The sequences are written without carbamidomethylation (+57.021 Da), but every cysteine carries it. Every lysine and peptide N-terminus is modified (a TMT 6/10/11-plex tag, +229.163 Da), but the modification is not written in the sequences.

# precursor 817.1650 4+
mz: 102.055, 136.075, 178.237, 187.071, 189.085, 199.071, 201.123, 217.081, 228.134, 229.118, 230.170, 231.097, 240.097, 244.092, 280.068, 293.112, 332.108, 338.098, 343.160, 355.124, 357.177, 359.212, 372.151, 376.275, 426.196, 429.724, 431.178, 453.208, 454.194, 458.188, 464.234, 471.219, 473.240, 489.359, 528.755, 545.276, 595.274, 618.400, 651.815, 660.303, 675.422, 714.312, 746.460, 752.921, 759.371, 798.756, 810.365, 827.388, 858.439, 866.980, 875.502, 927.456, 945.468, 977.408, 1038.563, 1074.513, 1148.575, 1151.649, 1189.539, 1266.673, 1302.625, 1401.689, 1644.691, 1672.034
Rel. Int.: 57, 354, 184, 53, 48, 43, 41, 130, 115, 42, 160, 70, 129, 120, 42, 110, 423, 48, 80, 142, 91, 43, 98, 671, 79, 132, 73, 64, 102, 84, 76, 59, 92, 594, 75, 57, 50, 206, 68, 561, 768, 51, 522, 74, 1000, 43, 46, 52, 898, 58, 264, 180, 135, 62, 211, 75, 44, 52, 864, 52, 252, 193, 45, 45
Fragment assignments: 376.275: y1; 489.359: y2; 618.400: y3; 675.422: y4; 746.460: y5; 875.502: y6; 1038.563: y7; 1151.649: y8; 1266.673: y9; 359.212: b1; 545.276: b3; 660.303: b4; 759.371: b5; 858.439: b6; 945.468: b7; 1074.513: b8; 1189.539: b9; 1302.625: b10; 1401.689: b11; 927.456: b7-H2O; 187.071: AD internal; 189.085: SE-CO internal; 199.071: SE-H2O internal; 201.123: DL-CO internal; 217.081: SE internal; 228.134: VQ internal; 229.118: DL internal; 244.092: QD internal; 293.112: YE internal; 332.108: SED internal; 343.160: QDV internal; 357.177: QDL internal; 372.151: QQD internal; 431.178: VSED internal; 458.188: DVQD internal; 471.219: VQQD internal; 102.055: immonium E; 136.075: immonium Y; 230.170: tag ion
What it could be: {"EADDVVSEDLVQQDVQDLYEAGELK": "very high"}
Mods: only the fixed ones | Chemical formula: C135[13C]8H227N31[15N]2O53 | Precursor error: +0.5 ppm | Matched intensity: 84% | Bond coverage: 19 of 24 | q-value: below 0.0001 | Protein: Annexin (ANXA6, A0ABI7Y8N5) | Precursor neutral mass: 3264.631 Da | Order not fixed by the main ion series: A2-D3, Q12-Q16

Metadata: The sample was prepared from Felis catus. Sample details: material: kidney cortex. Cleaved with trypsin. MS instrument: Orbitrap Fusion Lumos.